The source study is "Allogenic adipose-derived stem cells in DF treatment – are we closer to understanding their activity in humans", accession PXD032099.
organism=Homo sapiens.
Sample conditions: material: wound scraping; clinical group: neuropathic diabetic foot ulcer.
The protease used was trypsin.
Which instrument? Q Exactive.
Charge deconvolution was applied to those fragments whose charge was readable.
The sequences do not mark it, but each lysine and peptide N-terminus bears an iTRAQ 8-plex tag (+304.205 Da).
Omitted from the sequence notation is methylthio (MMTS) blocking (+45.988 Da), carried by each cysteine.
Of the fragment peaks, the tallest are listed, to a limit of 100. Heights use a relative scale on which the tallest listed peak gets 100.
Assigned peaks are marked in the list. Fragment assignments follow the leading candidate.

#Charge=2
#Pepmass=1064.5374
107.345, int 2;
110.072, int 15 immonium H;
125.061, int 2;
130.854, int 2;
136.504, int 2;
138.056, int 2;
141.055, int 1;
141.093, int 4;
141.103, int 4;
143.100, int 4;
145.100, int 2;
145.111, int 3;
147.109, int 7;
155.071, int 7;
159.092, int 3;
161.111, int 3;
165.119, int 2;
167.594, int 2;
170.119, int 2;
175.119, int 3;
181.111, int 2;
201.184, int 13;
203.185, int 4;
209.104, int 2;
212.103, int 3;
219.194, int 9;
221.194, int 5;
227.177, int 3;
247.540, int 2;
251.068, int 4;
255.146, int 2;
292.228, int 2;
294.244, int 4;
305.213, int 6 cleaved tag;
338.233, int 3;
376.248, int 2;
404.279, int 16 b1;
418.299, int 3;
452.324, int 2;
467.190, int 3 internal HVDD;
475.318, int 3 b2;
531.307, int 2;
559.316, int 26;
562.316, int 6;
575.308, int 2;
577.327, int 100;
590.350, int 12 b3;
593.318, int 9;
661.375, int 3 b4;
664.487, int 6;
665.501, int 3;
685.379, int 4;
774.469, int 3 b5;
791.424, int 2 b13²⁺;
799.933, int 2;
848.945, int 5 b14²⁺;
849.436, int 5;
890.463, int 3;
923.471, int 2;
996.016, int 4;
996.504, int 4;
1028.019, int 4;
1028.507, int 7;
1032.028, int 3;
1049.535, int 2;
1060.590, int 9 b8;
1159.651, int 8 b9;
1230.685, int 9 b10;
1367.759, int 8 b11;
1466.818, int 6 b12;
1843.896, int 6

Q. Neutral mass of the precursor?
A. M = (m/z − 1.00728) × 2 = 2127.060 Da.

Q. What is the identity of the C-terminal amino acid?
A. Residue: alanine (A).

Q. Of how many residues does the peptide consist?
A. 18 residues long.

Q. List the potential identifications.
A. VADALTNAVAHVDDMPNA
Chance of being right: 90%

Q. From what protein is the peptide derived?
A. Hemoglobin subunit alpha (HBA1, P69905), residues 63 to 80.

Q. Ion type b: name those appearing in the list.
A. b1, b2, b3, b4, b5, b8, b9, b10, b11, b12, b13 and b14.

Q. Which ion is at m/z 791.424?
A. The ion at m/z 791.424 is b13²⁺, corresponding to the first 13 residues (VADALTNAVAHVD), charge 2+.